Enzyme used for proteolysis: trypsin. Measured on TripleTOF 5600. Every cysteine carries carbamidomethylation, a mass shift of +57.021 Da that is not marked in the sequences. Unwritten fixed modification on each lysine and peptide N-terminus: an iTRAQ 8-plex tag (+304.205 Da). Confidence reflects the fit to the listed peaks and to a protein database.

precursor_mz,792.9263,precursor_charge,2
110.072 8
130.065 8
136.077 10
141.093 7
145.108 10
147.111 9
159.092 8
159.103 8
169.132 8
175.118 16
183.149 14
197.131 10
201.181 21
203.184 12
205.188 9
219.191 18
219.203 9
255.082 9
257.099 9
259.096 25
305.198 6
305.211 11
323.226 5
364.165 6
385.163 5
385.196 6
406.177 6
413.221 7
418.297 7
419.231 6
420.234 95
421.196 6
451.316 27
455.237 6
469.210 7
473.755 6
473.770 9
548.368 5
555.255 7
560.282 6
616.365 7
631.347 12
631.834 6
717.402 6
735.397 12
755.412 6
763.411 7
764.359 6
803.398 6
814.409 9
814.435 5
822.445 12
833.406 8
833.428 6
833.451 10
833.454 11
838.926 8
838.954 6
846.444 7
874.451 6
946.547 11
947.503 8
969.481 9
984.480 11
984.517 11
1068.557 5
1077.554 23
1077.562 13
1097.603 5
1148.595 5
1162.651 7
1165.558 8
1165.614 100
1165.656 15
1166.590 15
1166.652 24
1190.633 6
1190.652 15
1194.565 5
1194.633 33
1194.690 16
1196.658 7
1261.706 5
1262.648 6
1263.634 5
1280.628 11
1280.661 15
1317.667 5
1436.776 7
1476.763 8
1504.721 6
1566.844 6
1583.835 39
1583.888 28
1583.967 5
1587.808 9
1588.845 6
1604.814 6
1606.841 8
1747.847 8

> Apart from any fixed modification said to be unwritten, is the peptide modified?
No, none.

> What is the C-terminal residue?
R, that is, arginine.

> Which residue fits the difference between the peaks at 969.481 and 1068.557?
The two peaks differ by 99.076; this matches valine (V), residue mass 99.068.

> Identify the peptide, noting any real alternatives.
DPVFSFWLNR [95%]

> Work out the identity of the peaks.
y1 = 175.118, y5 = 735.397, y7 = 969.481, y8 = 1068.557, y9 = 1165.614, b1 = 420.234, b3 = 616.365, y9-NH3 = 1148.595, immonium W = 159.092, cleaved tag = 305.211

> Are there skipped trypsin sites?
No, none.

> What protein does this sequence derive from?
Aspartic proteinase (Ahy_B04g069480, A0A444ZCR5), residues 232 to 241; number of other genes with the same peptide: 1.